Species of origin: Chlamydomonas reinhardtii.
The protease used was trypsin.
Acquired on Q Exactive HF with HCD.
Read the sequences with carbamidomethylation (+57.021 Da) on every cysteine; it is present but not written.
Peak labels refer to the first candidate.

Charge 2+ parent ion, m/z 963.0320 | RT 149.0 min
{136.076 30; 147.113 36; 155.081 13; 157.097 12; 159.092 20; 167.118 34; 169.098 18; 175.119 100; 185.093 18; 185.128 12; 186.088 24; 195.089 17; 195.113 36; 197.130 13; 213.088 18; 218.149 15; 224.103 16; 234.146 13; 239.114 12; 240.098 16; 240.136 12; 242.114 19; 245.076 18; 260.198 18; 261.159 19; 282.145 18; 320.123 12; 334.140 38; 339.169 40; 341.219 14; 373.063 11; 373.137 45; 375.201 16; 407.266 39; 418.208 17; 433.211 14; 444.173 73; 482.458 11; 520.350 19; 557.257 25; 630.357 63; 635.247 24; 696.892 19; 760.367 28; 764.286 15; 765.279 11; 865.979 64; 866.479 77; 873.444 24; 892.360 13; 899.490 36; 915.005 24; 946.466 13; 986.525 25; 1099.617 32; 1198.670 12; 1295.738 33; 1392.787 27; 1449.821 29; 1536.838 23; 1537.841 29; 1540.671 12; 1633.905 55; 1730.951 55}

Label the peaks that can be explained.
y1 +R	175.119
y3 +AE	375.201
y7	760.367
y8 +L	873.444
y9 +I	986.525
y10 +L	1099.617
y11 +V	1198.670
y12 +P	1295.738
y13 +P	1392.787
y13++	696.892
y14 +G	1449.821
y15 +S	1536.838
y16 +P	1633.905
y17 +P	1730.951
y17++	865.979
b2 +PP	195.113
a2	167.118
internal PSG-H2O	224.103
internal PSG	242.114
internal PPS	282.145
internal PPSG	339.169
internal ILN	341.219
internal PPVL	407.266
internal PPVLI	520.350
y17++ isotope	866.479
y15 isotope	1537.841

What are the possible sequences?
{"PPPPSGPPVLILNAAEAER": 0.99}

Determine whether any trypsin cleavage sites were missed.
None.

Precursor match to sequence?
Calculated m/z 963.0282 implies an error of +4.0 ppm.

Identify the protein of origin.
MYND-type domain-containing protein (CHLRE_02g087000v5, A0A2K3E0Z5), residues 2069 to 2087.

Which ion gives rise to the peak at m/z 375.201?
That peak, m/z 375.201, is y3: the last 3 residues (AER), charge 1+.